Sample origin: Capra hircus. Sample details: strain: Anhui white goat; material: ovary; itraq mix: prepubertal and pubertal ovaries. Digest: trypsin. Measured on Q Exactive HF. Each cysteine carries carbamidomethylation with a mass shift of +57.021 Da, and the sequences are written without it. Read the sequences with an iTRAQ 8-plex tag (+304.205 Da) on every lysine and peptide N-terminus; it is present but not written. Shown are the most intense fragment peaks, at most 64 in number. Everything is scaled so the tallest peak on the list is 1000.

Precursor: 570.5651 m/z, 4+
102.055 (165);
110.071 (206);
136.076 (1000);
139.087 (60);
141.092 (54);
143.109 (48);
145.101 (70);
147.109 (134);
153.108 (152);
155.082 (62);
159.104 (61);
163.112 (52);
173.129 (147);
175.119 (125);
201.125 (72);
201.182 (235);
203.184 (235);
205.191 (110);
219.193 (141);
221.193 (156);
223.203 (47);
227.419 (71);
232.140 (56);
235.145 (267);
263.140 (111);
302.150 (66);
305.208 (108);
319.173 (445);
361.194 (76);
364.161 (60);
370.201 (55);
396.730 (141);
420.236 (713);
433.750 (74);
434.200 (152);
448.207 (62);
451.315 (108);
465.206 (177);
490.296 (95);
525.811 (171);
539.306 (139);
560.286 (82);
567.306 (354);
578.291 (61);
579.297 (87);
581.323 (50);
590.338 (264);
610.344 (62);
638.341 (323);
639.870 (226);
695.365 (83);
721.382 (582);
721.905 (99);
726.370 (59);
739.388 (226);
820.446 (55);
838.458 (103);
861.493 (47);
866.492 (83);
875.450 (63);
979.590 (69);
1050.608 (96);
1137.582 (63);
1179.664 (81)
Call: DFATVYVEAIKDSGR
Probability: 99%
Modified residues: only the fixed ones | Chemical formula: C88[13C]14H163N25[15N]2O31 | Calculated monoisotopic mass: 2278.2419 Da | Mass error: -4.6 ppm | Share of listed intensity explained: 66% | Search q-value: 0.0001 | Observed mass: 2278.231 Da | Order not fixed by the main ion series: none
Ions assigned: 136.076 -> imm Y, 420.236 -> b1, 721.382 -> b4-H2O, 319.173 -> y3, 567.306 -> b2, 638.341 -> b3, 235.145 -> int VY-CO, 590.338 -> y8++, 639.870 -> y9++, 739.388 -> b4, 525.811 -> y7++, 102.055 -> imm E, 434.200 -> y4, 173.129 -> int TV-CO, 539.306 -> a2, 175.119 -> y1, 263.140 -> int VY, 838.458 -> b5, 1050.608 -> y7, 490.296 -> y6++, 866.492 -> y5, 1179.664 -> y8, 433.750 -> y5++, 201.125 -> int TV, 979.590 -> y6, 302.150 -> y3-NH3, 610.344 -> a3, 232.140 -> y2, 820.446 -> b5-H2O, 581.323 -> y8-H2O++